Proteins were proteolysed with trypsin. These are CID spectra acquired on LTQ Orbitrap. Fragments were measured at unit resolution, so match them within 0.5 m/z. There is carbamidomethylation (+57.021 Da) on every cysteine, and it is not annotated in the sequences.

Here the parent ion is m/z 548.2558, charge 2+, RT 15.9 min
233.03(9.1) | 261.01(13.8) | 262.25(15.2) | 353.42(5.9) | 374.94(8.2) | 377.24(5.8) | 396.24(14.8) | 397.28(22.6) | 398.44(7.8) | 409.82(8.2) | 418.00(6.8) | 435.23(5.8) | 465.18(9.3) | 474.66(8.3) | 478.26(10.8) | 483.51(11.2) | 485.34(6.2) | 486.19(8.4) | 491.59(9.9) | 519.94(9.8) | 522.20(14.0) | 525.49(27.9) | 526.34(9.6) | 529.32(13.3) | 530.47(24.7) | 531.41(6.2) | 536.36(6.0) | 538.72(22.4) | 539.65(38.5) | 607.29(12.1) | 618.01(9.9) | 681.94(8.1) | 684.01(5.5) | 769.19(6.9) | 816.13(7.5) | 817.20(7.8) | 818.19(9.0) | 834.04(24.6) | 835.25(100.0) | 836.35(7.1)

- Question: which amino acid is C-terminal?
  Residue: arginine (R).

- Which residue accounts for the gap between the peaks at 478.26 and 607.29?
  Measured gap 129.03 versus residue mass 129.04: a match to glutamate (E).

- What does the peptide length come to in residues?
  It contains 9 residues.

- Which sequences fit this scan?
  LFNNETDSR
How sure: firm
Next best: none found

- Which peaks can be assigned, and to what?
    835.25 y7
  539.65 parent-H2O++
  262.25 y2
  261.01 b2
  607.29 y5
  478.26 y4
  491.59 y8++
  618.01 b5
  233.03 a2
  818.19 y7-NH3
  374.94 b3
  816.13 b7-H2O
  836.35 y7 isotope
  418.00 y7++
  377.24 y3

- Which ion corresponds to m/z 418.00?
  The ion at m/z 418.00 is y7++, corresponding to the last 7 residues (NNETDSR), charge 2+.

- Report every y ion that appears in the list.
  y2, y3, y4, y5, y7 and y8.

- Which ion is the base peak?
  At m/z 835.25: y7, corresponding to the last 7 residues (NNETDSR), charge 1+.

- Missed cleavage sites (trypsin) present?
  There are none.